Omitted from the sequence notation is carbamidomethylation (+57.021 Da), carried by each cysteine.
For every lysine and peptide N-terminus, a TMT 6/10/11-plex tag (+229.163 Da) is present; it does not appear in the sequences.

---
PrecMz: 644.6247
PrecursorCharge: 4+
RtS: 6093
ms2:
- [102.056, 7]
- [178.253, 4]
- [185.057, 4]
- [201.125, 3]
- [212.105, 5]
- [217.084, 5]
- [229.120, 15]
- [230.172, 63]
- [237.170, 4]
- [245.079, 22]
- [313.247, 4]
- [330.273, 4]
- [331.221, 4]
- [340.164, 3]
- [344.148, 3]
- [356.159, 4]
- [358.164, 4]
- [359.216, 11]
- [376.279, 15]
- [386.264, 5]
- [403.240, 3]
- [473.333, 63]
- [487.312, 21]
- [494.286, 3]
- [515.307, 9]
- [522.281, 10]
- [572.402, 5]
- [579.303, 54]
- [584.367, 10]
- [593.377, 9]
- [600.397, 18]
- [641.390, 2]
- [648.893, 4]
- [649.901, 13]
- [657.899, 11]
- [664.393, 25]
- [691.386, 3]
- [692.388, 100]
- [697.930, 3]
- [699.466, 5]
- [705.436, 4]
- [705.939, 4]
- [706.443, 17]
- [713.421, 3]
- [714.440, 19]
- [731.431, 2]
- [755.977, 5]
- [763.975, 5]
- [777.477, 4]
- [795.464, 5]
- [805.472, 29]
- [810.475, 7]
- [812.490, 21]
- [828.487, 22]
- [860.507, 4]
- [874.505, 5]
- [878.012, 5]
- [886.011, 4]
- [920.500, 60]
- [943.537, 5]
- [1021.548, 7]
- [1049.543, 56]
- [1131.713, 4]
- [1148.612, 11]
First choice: EYGLIDEVLEKP(ox)NQPK (confidence 45%)
Neutral mass: 2574.470 Da
Peak annotations: 102.056 (Imm-E), 201.125 (int(ID-CO)), 217.084 (int(DE-CO)), 229.120 (int(ID)), 230.172 (intact tag), 237.170 (y2^2), 245.079 (int(DE)), 331.221 (a1), 340.164 (int(NQP)), 344.148 (int(DEV)), 356.159 (int(P(ox)NQ)), 358.164 (int(IDE)), 359.216 (b1), 376.279 (y1), 473.333 (y2), 487.312 (int(EK)), 494.286 (a2), 522.281 (b2), 579.303 (b3), 584.367 (y3-NH3), 593.377 (y6^2), 600.397 (int(LEK)), 648.893 (y7-H2O^2), 657.899 (y7^2), 664.393 (a4), 692.388 (b4), 699.466 (int(VLEK)), 705.436 (y8-H2O^2), 705.939 (y8-H2O^2 M+1), 713.421 (int(KP(ox)NQ)), 714.440 (y8^2), 763.975 (y9^2), 777.477 (a5), 805.472 (b5), 828.487 (y5), 874.505 (b11^2), 886.011 (y11^2), 920.500 (b6), 1021.548 (a7), 1049.543 (b7), 1148.612 (b8)

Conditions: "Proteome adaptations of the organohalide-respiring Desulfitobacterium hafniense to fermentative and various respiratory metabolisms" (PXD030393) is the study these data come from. Source species: Desulfitobacterium hafniense DCB-2. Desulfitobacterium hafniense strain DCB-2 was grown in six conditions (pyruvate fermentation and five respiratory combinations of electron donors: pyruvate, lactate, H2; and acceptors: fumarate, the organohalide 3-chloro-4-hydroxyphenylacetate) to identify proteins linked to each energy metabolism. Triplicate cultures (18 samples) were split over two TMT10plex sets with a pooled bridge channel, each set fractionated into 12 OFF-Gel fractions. Sample conditions: strain: DCB-2; material: cells; extract: OFF-Gel peptide fraction; fraction: 02. The protease here was trypsin. Precursors were fragmented using HCD; instrument: Orbitrap Fusion Lumos.